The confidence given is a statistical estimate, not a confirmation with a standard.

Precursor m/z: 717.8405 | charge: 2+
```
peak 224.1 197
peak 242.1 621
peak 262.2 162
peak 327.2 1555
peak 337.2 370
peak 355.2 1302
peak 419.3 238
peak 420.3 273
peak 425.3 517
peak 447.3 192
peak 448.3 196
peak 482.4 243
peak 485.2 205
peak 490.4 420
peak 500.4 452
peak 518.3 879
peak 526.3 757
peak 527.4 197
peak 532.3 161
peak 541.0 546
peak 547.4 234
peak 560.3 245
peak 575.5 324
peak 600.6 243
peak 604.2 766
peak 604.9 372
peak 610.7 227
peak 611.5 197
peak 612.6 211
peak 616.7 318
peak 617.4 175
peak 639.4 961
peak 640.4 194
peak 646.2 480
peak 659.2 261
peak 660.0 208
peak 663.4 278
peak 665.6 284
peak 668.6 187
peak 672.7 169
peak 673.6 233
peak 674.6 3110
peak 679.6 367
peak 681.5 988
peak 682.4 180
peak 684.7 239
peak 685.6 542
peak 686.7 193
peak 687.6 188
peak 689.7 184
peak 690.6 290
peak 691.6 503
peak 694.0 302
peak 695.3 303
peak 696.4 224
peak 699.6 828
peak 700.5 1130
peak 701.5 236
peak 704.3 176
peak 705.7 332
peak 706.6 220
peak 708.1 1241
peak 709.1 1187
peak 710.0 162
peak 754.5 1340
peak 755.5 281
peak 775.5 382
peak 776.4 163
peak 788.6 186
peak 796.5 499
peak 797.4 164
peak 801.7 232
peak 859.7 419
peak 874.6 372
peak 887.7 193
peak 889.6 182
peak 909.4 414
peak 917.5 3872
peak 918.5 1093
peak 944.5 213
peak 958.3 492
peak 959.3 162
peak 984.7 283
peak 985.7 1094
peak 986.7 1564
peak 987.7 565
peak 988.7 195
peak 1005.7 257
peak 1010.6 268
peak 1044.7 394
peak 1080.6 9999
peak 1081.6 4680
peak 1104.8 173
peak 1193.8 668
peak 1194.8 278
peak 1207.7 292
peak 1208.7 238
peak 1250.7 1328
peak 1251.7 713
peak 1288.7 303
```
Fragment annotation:
m/z 262.2: y_2
m/z 327.2: a_4
m/z 337.2: b_4-H2O
m/z 355.2: b_4
m/z 425.3: y_3
m/z 490.4: a_5
m/z 500.4: b_5-H2O
m/z 518.3: b_5
m/z 526.3: y_4
m/z 527.4: y_4+i
m/z 639.4: y_5
m/z 640.4: y_5+i
m/z 663.4: b_6-H2O
m/z 674.6: y_11(2+)
m/z 681.5: b_6
m/z 682.4: b_6+i
m/z 754.5: y_6
m/z 755.5: y_6+i
m/z 796.5: b_7
m/z 797.4: b_7+i
m/z 909.4: b_8
m/z 917.5: y_7
m/z 918.5: y_7+i
m/z 1010.6: b_9
m/z 1080.6: y_8
m/z 1081.6: y_8+i
m/z 1193.8: y_9
m/z 1194.8: y_9+i
m/z 1250.7: y_10
m/z 1251.7: y_10+i
m/z 1288.7: b_11
Top candidate: SPGIYYDITYDK, 99%
Theoretical neutral mass: 1433.6715 Da | Precursor error: -3.5 ppm | Share of listed intensity explained: 61% | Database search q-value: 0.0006

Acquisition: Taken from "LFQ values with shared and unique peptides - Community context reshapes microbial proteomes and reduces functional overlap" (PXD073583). Experimental condition: medium: YCFA medium. The peptides result from digestion with trypsin. Fragmented by CID. The fragment scans are low resolution (about ±0.5 m/z).